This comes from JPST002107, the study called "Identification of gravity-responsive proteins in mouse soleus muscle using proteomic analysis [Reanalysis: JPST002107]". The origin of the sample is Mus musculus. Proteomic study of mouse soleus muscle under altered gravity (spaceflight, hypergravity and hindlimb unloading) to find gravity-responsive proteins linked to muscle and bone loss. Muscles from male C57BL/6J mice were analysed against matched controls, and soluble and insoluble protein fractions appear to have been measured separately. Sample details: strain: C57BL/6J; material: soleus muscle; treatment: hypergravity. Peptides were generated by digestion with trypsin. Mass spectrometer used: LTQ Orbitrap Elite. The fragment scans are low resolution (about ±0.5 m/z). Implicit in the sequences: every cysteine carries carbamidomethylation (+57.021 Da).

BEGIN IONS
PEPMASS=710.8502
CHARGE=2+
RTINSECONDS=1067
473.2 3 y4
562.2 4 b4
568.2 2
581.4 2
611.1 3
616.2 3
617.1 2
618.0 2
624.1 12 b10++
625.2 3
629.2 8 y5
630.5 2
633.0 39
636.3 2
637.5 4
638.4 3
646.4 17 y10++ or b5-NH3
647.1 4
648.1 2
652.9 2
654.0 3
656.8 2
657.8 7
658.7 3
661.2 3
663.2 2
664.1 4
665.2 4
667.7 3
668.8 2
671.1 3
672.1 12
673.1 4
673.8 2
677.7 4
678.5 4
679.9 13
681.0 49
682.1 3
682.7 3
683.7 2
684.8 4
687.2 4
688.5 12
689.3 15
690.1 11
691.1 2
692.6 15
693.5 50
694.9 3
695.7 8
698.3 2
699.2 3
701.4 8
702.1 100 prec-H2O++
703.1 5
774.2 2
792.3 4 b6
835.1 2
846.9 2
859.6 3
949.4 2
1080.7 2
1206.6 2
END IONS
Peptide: ERFETERNSPR (prob. 0.99)
Formula: C58H93N21O21
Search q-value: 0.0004
Source protein: Isoform 5 of LIM domain-binding protein 3 (Ldb3, Q9JKS4-5)
Organism: Mus musculus
Residues whose order the peaks leave open: E1-E4, T5-E6, N8-P10